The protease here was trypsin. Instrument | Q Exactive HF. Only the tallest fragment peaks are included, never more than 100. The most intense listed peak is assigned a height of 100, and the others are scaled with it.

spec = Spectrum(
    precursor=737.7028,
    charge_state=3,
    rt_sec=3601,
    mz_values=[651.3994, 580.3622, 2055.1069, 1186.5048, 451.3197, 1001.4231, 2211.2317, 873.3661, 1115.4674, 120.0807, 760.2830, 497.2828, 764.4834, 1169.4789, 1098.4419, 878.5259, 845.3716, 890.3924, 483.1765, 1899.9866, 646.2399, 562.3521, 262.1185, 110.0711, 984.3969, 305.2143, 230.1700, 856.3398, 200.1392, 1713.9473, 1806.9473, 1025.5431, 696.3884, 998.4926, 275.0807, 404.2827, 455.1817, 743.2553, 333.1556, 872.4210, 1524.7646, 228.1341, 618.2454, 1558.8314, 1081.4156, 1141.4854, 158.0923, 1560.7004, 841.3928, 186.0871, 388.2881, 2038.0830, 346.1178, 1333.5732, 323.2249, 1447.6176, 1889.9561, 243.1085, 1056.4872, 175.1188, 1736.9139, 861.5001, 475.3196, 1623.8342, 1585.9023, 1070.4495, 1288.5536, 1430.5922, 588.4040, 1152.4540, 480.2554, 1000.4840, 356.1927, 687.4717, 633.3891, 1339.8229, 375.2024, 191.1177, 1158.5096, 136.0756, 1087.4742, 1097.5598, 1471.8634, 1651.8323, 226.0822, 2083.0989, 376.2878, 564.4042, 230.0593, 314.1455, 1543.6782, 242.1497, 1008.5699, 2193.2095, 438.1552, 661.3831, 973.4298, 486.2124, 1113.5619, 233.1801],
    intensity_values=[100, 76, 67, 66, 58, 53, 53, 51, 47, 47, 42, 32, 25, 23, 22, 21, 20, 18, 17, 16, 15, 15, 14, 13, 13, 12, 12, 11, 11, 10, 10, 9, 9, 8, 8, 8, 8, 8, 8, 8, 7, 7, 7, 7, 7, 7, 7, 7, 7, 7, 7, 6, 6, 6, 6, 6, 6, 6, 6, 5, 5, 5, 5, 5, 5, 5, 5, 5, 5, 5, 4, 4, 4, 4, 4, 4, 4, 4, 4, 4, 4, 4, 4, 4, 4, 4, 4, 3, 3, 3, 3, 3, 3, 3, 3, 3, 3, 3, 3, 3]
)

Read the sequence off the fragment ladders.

Precursor m/z 737.7028 at 3+ works out to 2210.087 Da neutral mass.

Take water plus a proton (19.018) as the start and read the y series from the C-terminus:
y1 451.3197: +432.3019 = K(+304.21)
y2 580.3622: +129.0425 = E
y3 651.3994: +71.0372 = A
y4 764.4834: +113.0840 = L/I
y5 878.5259: +114.0425 = N
From the last y ion to the whole peptide (MH+): 1332.57 = unidentified residues

Take a proton (1.007) as the start and read the b series from the N-terminus:
b2 275.0807: +274.0734 = a mass that would fit C(+57.02) + N
b3 346.1178: +71.0371 = A
b4 483.1765: +137.0587 = H
b5 646.2399: +163.0634 = Y
b6 760.2830: +114.0431 = N
b7 873.3661: +113.0831 = L/I
b8 1001.4231: +128.0570 = Q
b9 1115.4674: +114.0443 = N
b10 1186.5048: +71.0374 = A
b11 1333.5732: +147.0684 = F
b12 1447.6176: +114.0444 = N
b13 1560.7004: +113.0828 = L/I
Between the last b ion and the whole peptide (MH+ - H2O): 632.38 = unidentified residues

Result: {274.0734}AHYNLQNAFNLAEK(tmtpro), incomplete where a mass is shown. Leu and Ile weigh the same, so both are written L.

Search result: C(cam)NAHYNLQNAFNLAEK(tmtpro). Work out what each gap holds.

- C(cam)N: calculated 274.074, observed 274.0734
The peptide's calculated mass is 2210.086 Da.

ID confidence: 99%
Fragment ions:
imm(H): 110.0711
imm(F): 120.0807
imm(Y): 136.0756
int. NA-28: 158.0923
int. NA: 186.0871
int. NL-28: 200.1392
int. NL: 228.1341
int. LQ: 242.1497
int. QN: 243.1085
int. FN: 262.1185
b_2: 275.0807
intact tag: 305.2143
int. QNA: 314.1455
int. NAF: 333.1556
b_3: 346.1178
int. NLQ: 356.1927
int. FNL: 375.2024
y_1: 451.3197
a_4: 455.1817
b_4: 483.1765
int. NAHY: 486.2124
y_2-18: 562.3521
y_2: 580.3622
a_5: 618.2454
y_3-18: 633.3891
b_5: 646.2399
y_3: 651.3994
b_6-17: 743.2553
b_6: 760.2830
y_4: 764.4834
a_7: 845.3716
b_7-17: 856.3398
y_5-17: 861.5001
b_7: 873.3661
y_5: 878.5259
a_8: 973.4298
b_8-17: 984.3969
b_8: 1001.4231
y_6-17: 1008.5699
a_9: 1087.4742
b_9-17: 1098.4419
b_9: 1115.4674
a_10: 1158.5096
b_10-17: 1169.4789
b_10: 1186.5048
b_11: 1333.5732
b_12-17: 1430.5922
b_12: 1447.6176
b_13-17: 1543.6782
b_13: 1560.7004